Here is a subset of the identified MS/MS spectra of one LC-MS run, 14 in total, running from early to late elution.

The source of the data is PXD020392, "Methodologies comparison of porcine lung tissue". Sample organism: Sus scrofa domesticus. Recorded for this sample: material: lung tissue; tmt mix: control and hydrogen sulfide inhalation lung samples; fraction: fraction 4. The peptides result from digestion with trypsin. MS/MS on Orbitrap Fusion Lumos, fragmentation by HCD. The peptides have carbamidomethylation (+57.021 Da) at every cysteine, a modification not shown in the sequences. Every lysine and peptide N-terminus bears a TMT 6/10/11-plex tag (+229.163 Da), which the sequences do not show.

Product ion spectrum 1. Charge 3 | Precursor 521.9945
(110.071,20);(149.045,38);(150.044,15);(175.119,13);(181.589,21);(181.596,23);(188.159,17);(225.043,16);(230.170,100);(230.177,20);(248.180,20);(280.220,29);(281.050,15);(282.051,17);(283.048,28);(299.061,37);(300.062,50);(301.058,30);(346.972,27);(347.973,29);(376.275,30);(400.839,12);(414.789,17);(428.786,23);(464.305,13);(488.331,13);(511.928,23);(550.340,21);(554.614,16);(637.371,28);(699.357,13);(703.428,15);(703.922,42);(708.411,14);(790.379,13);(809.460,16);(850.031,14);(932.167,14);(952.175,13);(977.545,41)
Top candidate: KPATASSSK (confidence 99%)
Modifications: only the fixed ones; Precursor neutral mass: 1562.962 Da
Interpreted peaks:
  376.28 y1
  550.34 y3
  637.37 y4
  708.41 y5
  809.46 y6
  977.55 y8
  428.79 b4++
  464.31 b5++
  230.17 whole tag

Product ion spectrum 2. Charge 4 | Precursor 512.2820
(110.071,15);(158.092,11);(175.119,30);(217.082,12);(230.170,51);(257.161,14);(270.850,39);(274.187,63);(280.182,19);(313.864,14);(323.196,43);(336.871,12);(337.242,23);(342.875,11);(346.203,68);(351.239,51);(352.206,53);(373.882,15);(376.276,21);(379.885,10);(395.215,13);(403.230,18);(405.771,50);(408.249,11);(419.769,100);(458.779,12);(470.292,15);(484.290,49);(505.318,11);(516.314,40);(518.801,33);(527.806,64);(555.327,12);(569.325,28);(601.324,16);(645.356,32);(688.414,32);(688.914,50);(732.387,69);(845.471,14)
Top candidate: NKHESM[Oxidation]ISELEVR (confidence 99%)
Modifications: oxidation on M6; Precursor neutral mass: 2045.099 Da
Interpreted peaks:
  175.12 y1
  274.19 y2
  403.23 y3
  516.31 y4
  645.36 y5
  732.39 y6
  845.47 y7
  351.24 b2++
  419.77 b3++
  280.18 b3+++
  484.29 b4++
  323.20 b4+++
  527.81 b5++
  352.21 b5+++
  601.32 b6++
  158.09 y1-NH3
  257.16 y2-NH3
  518.80 b5-H2O++
  217.08 internal ES
  110.07 Imm-H
  230.17 whole tag

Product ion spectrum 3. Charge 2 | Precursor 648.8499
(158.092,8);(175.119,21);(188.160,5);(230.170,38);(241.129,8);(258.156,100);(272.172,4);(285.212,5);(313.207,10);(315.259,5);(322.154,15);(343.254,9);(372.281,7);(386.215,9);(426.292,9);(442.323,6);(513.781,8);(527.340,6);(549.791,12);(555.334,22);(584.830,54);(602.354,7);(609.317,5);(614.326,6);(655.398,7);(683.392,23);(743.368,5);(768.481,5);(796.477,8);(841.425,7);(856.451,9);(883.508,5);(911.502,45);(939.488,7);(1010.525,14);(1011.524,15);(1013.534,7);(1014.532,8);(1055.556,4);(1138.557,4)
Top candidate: LVCPPDNPR (confidence 99%)
Modifications: only the fixed ones; Precursor neutral mass: 1295.685 Da
Interpreted peaks:
  175.12 y1
  272.17 y2
  386.22 y3
  343.25 b1
  442.32 b2
  602.35 b3
  158.09 y1-NH3
  315.26 a1
  230.17 whole tag

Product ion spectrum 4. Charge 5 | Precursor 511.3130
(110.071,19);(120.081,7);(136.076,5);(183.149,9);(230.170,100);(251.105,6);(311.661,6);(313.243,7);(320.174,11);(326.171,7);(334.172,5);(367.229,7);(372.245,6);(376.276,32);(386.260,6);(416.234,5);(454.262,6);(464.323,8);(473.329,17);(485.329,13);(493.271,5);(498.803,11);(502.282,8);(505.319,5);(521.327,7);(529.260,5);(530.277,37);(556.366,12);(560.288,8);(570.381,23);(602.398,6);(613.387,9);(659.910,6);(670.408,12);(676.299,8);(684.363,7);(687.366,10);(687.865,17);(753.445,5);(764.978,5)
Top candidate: EGNHKPIDYLKPPK (confidence 99%)
Modifications: only the fixed ones; Precursor neutral mass: 2551.529 Da
Interpreted peaks:
  376.28 y1
  473.33 y2
  570.38 y3
  464.32 y4++
  602.40 y6++
  659.91 y7++
  764.98 y9++
  416.23 b2
  530.28 b3
  334.17 b4++
  502.28 a3
  326.17 internal PID
  110.07 Imm-H
  136.08 Imm-Y
  230.17 whole tag

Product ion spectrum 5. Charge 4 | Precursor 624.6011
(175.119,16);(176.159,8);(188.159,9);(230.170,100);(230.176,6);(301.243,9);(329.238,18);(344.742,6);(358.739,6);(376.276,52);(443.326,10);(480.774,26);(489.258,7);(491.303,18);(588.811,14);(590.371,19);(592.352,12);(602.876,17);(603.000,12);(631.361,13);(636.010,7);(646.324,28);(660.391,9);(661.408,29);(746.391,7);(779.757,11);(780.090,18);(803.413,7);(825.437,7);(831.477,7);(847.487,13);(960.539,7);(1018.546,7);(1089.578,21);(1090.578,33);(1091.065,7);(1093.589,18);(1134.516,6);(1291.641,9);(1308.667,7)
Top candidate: KEEDTDDKWAVDK (confidence 99%)
Modifications: only the fixed ones; Precursor neutral mass: 2494.375 Da
Interpreted peaks:
  376.28 y1
  491.30 y2
  590.37 y3
  661.41 y4
  847.49 y5
  602.88 y6++
  660.39 y7++
  358.74 b2++
  960.54 b4
  480.77 b4++
  588.81 b6++
  1291.64 b7
  646.32 b7++
  636.01 b10+++
  230.17 whole tag

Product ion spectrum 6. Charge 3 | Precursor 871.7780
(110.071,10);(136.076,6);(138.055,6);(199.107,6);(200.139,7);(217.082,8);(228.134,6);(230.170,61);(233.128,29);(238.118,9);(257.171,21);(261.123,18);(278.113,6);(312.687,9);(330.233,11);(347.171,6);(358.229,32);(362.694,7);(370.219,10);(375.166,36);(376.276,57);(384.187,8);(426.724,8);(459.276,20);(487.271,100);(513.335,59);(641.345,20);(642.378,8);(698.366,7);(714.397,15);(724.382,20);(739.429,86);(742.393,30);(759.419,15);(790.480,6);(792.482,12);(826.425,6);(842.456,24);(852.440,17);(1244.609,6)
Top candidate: QEPGTQPYNISEDSVPEHK (confidence 99%)
Modifications: only the fixed ones; Precursor neutral mass: 2612.312 Da
Interpreted peaks:
  376.28 y1
  513.34 y2
  257.17 y2++
  642.38 y3
  739.43 y4
  370.22 y4++
  358.23 b1
  487.27 b2
  641.35 b4
  742.39 b5
  1244.61 b9
  312.69 y3-H2O++
  724.38 b5-H2O
  852.44 b6-H2O
  330.23 a1
  459.28 a2
  714.40 a5
  200.14 internal NI-CO
  217.08 internal SE
  228.13 internal NI
  233.13 internal PY-CO
  261.12 internal PY
  278.11 internal YN
  375.17 internal PYN
  384.19 internal PGTQ
  110.07 Imm-H
  136.08 Imm-Y
  230.17 whole tag

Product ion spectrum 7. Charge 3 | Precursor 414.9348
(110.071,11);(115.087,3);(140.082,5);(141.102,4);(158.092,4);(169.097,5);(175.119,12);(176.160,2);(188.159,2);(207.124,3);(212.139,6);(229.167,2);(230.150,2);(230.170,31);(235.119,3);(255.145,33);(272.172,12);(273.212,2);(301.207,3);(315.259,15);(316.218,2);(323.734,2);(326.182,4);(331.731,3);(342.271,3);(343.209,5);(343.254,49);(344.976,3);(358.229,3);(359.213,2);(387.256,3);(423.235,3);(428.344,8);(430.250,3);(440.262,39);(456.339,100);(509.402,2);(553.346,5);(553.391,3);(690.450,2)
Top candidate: IIPHLPAPR (confidence 99%)
Modifications: only the fixed ones; Precursor neutral mass: 1241.783 Da
Interpreted peaks:
  175.12 y1
  272.17 y2
  343.21 y3
  440.26 y4
  553.35 y5
  343.25 b1
  456.34 b2
  553.39 b3
  690.45 b4
  158.09 y1-NH3
  255.15 y2-NH3
  326.18 y3-NH3
  423.24 y4-NH3
  315.26 a1
  428.34 a2
  141.10 internal PA-CO
  169.10 internal PA
  207.12 internal PH-CO
  235.12 internal PH
  110.07 Imm-H
  230.17 whole tag

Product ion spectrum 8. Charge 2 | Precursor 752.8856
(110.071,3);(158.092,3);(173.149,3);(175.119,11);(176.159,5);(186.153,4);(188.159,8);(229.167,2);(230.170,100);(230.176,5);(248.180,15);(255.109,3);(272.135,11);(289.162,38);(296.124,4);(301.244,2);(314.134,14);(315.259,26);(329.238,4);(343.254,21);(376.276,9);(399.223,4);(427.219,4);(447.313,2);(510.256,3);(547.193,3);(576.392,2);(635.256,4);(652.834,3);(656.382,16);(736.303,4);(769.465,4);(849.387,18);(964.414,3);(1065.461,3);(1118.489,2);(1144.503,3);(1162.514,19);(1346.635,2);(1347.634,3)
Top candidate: LPTDLTACDNR (confidence 99%)
Modifications: only the fixed ones; Precursor neutral mass: 1503.757 Da
Interpreted peaks:
  175.12 y1
  289.16 y2
  635.26 y5
  736.30 y6
  849.39 y7
  964.41 y8
  1065.46 y9
  1162.51 y10
  343.25 b1
  656.38 b4
  769.47 b5
  158.09 y1-NH3
  272.14 y2-NH3
  547.19 y4-NH3
  1144.50 y10-H2O
  315.26 a1
  296.12 internal PTD-H2O
  314.13 internal PTD
  427.22 internal PTDL
  230.17 whole tag

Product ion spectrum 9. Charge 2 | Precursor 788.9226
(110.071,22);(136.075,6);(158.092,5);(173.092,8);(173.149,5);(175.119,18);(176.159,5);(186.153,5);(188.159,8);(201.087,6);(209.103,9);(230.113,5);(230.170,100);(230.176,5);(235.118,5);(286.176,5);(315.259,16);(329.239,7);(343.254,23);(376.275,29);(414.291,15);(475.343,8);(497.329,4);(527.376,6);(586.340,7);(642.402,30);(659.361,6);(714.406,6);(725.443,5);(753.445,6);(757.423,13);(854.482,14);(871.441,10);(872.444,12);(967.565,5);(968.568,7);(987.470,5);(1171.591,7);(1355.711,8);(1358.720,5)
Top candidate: LALDM[Oxidation]EIHAYR (confidence 99%)
Modifications: oxidation on M5; Precursor neutral mass: 1575.831 Da
Interpreted peaks:
  175.12 y1
  659.36 y5
  343.25 b1
  414.29 b2
  527.38 b3
  642.40 b4
  158.09 y1-NH3
  871.44 y7-CH4SO
  725.44 b5-CH4SO
  854.48 b6-CH4SO
  967.57 b7-CH4SO
  315.26 a1
  110.07 Imm-H
  136.08 Imm-Y
  230.17 whole tag

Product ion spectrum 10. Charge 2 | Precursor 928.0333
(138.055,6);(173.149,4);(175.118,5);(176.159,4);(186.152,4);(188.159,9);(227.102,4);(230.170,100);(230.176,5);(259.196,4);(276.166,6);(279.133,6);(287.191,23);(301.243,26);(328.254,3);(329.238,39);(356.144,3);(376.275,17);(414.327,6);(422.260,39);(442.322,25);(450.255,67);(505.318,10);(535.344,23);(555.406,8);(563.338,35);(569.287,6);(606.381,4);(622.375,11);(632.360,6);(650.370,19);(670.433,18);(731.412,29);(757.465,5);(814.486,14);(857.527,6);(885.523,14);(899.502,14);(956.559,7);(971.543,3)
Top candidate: VILDSGAAPAPEEK (confidence 99%)
Modifications: only the fixed ones; Precursor neutral mass: 1854.052 Da
Interpreted peaks:
  376.28 y1
  505.32 y2
  731.41 y4
  899.50 y6
  329.24 b1
  442.32 b2
  555.41 b3
  670.43 b4
  757.47 b5
  814.49 b6
  885.52 b7
  956.56 b8
  301.24 a1
  414.33 a2
  857.53 a7
  356.14 internal PEE
  230.17 whole tag

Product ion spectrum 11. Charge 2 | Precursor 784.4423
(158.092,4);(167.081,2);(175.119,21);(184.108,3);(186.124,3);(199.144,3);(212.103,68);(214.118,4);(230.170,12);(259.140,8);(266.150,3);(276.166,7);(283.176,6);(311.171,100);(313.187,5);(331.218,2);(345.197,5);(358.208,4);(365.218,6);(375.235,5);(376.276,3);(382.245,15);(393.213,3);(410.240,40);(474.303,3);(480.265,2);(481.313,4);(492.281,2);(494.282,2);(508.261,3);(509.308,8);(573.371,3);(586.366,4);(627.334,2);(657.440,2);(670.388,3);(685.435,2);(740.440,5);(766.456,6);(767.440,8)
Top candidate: TYYYSLATK (confidence 90%)
Modifications: only the fixed ones; From protein: Tyrosine-protein kinase (ZAP70, A0A8D0LLZ6); Residues: 593-601; Precursor neutral mass: 1566.870 Da
Interpreted peaks:
  376.28 y1
  331.22 b1
  494.28 b2
  230.17 whole tag

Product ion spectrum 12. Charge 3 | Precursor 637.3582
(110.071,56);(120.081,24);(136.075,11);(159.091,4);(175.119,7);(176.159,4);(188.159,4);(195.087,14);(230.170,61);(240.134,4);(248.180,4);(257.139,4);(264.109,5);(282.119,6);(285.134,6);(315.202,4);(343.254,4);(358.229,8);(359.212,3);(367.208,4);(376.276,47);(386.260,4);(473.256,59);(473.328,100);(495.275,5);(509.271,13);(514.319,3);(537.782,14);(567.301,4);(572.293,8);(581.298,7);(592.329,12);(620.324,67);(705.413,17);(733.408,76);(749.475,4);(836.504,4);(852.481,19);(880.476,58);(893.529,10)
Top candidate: QDFLFHGSIYPK (confidence 99%)
Modifications: only the fixed ones; Precursor neutral mass: 1909.053 Da
Interpreted peaks:
  376.28 y1
  473.33 y2
  749.48 y4
  836.50 y5
  893.53 y6
  358.23 b1
  473.26 b2
  620.32 b3
  733.41 b4
  880.48 b5
  509.27 b6++
  537.78 b7++
  581.30 b8++
  572.29 b8-H2O++
  592.33 a3
  705.41 a4
  852.48 a5
  195.09 internal HG
  257.14 internal FH-CO
  264.11 internal HGS-H2O
  282.12 internal HGS
  285.13 internal FH
  110.07 Imm-H
  120.08 Imm-F
  136.08 Imm-Y
  230.17 whole tag

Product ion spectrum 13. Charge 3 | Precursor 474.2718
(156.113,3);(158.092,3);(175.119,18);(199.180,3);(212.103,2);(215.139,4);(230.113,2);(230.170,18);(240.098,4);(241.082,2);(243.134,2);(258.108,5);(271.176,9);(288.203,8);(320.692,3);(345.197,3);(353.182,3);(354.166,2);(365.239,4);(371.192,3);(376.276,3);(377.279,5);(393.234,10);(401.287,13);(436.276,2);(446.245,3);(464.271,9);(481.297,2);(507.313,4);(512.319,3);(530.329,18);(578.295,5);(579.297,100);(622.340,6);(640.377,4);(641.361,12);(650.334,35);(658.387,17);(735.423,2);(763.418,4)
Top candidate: YADALQEIIR (confidence 99%)
Modifications: only the fixed ones; Precursor neutral mass: 1419.794 Da
Interpreted peaks:
  175.12 y1
  288.20 y2
  401.29 y3
  530.33 y4
  658.39 y5
  393.23 b1
  464.27 b2
  579.30 b3
  650.33 b4
  763.42 b5
  158.09 y1-NH3
  271.18 y2-NH3
  512.32 y4-H2O
  640.38 y5-H2O
  641.36 y5-NH3
  320.69 y5-H2O++
  365.24 a1
  436.28 a2
  622.34 a4
  735.42 a5
  215.14 internal EI-CO
  230.11 internal QE-CO
  240.10 internal QE-H2O
  243.13 internal EI
  258.11 internal QE
  353.18 internal LQE-H2O
  371.19 internal LQE
  230.17 whole tag

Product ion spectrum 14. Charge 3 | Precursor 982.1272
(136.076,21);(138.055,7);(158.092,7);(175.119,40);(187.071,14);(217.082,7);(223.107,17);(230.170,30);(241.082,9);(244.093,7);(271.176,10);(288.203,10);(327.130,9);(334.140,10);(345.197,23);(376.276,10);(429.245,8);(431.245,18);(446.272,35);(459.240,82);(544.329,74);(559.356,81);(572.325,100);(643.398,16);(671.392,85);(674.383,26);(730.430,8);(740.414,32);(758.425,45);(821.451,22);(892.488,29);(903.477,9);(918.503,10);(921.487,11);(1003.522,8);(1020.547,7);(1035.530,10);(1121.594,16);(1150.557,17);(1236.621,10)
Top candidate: DNIVSYNDEGGGEEDTQAFDIGTLR (confidence 99%)
Modifications: only the fixed ones; Precursor neutral mass: 2943.360 Da
Interpreted peaks:
  175.12 y1
  288.20 y2
  446.27 y4
  559.36 y5
  674.38 y6
  821.45 y7
  892.49 y8
  1020.55 y9
  1121.59 y10
  1236.62 y11
  345.20 b1
  459.24 b2
  572.33 b3
  671.39 b4
  758.43 b5
  921.49 b6
  1035.53 b7
  1150.56 b8
  158.09 y1-NH3
  271.18 y2-NH3
  429.25 y4-NH3
  1003.52 y9-NH3
  740.41 b5-H2O
  903.48 b6-H2O
  431.25 a2
  544.33 a3
  643.40 a4
  730.43 a5
  187.07 internal EG
  217.08 internal DT
  244.09 internal EGG
  334.14 internal AFD
  136.08 Imm-Y
  230.17 whole tag